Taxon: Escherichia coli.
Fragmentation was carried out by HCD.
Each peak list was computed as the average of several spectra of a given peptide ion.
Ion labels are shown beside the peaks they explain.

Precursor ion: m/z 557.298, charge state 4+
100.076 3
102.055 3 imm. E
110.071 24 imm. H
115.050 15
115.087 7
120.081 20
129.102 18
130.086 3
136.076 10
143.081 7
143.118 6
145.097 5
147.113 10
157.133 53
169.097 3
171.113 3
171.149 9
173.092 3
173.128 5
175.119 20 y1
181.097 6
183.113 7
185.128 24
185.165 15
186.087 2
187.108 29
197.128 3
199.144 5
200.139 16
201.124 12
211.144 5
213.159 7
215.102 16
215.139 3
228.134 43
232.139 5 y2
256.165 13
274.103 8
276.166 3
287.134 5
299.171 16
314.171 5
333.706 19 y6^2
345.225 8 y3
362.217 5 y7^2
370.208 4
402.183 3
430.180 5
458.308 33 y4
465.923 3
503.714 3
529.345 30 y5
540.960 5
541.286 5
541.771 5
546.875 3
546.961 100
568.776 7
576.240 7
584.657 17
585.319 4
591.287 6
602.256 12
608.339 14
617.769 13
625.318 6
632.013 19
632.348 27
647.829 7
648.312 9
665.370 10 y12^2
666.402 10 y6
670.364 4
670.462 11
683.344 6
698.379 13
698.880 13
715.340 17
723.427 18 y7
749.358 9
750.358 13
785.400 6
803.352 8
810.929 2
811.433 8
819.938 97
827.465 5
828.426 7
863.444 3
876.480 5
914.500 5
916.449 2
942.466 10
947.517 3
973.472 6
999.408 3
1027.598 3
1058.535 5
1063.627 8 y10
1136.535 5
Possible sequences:
* [Succinyl]-AIAAIPEMHELNIGHAIIGR (0.90)
From protein: Pyridoxine 5'-phosphate synthase (pdxJ, P0A794)
Species: Escherichia coli
Residues the ladder does not order: A1-M8, H9-E10, L11-I13